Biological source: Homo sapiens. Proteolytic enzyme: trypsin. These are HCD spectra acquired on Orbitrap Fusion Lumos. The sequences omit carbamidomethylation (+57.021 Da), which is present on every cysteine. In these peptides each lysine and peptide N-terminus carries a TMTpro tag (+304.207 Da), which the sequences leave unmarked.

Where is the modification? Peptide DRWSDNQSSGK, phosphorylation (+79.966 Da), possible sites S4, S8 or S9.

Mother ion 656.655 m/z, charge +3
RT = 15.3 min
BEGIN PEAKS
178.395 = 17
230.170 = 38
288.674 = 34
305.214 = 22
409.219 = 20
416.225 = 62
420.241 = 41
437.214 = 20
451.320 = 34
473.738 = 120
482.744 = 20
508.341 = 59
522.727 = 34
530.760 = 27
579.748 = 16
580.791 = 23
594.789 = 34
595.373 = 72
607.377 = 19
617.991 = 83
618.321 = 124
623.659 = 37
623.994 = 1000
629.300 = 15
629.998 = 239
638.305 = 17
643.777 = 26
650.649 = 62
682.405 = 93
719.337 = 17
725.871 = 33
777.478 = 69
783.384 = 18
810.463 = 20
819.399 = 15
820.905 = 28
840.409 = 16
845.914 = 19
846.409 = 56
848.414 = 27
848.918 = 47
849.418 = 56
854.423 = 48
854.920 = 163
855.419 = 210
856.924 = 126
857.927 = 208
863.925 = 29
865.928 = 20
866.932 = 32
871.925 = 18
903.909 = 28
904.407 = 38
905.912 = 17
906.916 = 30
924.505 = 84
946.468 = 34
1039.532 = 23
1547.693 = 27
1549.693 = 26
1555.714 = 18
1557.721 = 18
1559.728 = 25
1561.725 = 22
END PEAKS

It is on S4, making the peptide DRWS[+79.9663]DNQSSGK. On the basis of b(5)++ at 522.727, y(4) at 682.405 and y(6) at 924.505, the site that fits is S4, not S8. Agreement with y(3) at 595.373, y(4) at 682.405 and y(6) at 924.505 is found for S4 but not for S9.

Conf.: 99%
Peak identities:
623.994 prec-H3PO4+++
473.738 b(5)-H3PO4++
682.405 y(4)
924.505 y(6)
595.373 y(3)
416.225 b(4)-H3PO4++
650.649 prec-H2O+++
508.341 y(2)
420.241 b(1)
522.727 b(5)++
594.789 b(7)-H3PO4++
288.674 b(2)++
946.468 b(5)-H3PO4
451.320 y(1)
725.871 y(10)-H3PO4++
530.760 b(6)-H3PO4++
643.777 b(7)++
1039.532 y(7)
305.214 cleaved tag
810.463 y(5)
638.305 b(8)-H3PO4++
579.748 b(6)++